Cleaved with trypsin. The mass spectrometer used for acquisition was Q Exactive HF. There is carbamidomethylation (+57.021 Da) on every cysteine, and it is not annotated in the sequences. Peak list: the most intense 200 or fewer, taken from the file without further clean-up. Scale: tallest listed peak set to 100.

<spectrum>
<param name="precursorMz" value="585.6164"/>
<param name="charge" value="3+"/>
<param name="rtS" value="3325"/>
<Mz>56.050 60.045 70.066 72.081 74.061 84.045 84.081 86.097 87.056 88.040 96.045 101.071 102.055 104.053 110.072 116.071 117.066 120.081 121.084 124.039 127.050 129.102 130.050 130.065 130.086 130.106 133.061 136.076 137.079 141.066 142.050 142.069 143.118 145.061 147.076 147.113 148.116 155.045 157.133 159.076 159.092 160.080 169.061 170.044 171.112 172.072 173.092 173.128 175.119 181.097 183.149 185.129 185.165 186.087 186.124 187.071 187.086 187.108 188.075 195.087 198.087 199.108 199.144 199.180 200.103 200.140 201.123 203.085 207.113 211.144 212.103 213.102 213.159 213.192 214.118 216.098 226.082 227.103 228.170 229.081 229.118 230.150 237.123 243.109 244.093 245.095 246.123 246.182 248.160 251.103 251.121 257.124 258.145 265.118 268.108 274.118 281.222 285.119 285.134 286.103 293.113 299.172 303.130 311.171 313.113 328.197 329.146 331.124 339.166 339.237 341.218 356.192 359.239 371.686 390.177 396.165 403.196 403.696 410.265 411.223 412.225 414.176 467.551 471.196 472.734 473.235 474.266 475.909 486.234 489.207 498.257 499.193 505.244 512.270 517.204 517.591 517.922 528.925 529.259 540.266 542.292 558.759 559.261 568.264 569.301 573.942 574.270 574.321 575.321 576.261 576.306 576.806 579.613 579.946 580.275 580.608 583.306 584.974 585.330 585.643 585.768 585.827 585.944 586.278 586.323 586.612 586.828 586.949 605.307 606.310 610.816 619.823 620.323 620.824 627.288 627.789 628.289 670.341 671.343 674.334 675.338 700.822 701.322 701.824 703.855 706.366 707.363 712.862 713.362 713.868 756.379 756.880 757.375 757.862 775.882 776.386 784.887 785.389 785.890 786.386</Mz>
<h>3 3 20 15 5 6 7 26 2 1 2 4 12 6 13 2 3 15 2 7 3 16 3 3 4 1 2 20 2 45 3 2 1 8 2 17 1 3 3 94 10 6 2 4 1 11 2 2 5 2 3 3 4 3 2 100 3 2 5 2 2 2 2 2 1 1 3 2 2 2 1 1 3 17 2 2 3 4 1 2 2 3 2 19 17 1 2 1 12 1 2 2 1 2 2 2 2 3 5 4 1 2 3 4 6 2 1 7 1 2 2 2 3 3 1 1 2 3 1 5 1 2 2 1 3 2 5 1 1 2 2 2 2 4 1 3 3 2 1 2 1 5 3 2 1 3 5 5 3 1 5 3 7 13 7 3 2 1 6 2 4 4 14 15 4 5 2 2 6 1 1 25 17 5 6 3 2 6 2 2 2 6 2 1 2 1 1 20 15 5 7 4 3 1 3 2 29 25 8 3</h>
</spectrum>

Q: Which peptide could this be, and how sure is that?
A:
1. GEGSWSRPLDSATYTK, probability 99%

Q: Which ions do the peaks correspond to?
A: 147.113 = y1, 74.061 = y1(2+), 248.160 = y2, 411.223 = y3, 512.270 = y4, 583.306 = y5, 670.341 = y6, 498.257 = y9(2+), 576.306 = y10(2+), 619.823 = y11(2+), 712.862 = y12(2+), 756.379 = y13(2+), 784.887 = y14(2+), 187.071 = b2, 244.093 = b3, 331.124 = b4, 517.204 = b5, 129.102 = y1-H2O, 130.086 = y1-NH3, 230.150 = y2-H2O, 116.071 = y2-NH3(2+), 610.816 = y11-H2O(2+), 703.855 = y12-H2O(2+), 775.882 = y14-H2O(2+), 169.061 = b2-H2O, 226.082 = b3-H2O, 313.113 = b4-H2O, 499.193 = b5-H2O, 159.076 = a2, 216.098 = a3, 303.130 = a4, 489.207 = a5, 579.613 = precursor-H2O(3+), 579.946 = precursor-NH3(3+), 117.066 = internal GS-CO, 127.050 = internal GS-H2O, 145.061 = internal GS, 173.092 = internal AT, 183.149 = internal PL-CO, 201.123 = internal LD-CO, 211.144 = internal PL, 229.118 = internal LD, 237.123 = internal TY-CO, 246.123 = internal SW-CO, 265.118 = internal TY, 274.118 = internal SW, 60.045 = immonium S, 70.066 = immonium P, 84.045 = immonium E-H2O, 84.081 = immonium K-NH3, 86.097 = immonium L/I, 88.040 = immonium D, 102.055 = immonium E, 136.076 = immonium Y, 159.092 = immonium W, 137.079 = immonium Y isotope, 148.116 = y1 isotope, 160.080 = a2 isotope, 188.075 = b2 isotope, 245.095 = b3 isotope, 412.225 = y3 isotope, 576.806 = y10(2+) isotope, 580.275 = precursor-NH3(3+) isotope, 580.608 = precursor-NH3(3+) 2nd isotope, 620.323 = y11(2+) isotope, 620.824 = y11(2+) 2nd isotope, 671.343 = y6 isotope, 713.362 = y12(2+) isotope, 713.868 = y12(2+) 2nd isotope, 756.880 = y13(2+) isotope, 757.375 = y13(2+) 2nd isotope, 776.386 = y14-H2O(2+) isotope, 785.389 = y14(2+) isotope, 785.890 = y14(2+) 2nd isotope, 786.386 = y14(2+) 3rd isotope

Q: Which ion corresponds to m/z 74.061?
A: Peak at m/z 74.061, assigned y1(2+): the last residue (K), charge 2+.

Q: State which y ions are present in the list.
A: y1, y2, y3, y4, y5, y6, y9, y10, y11, y12, y13 and y14.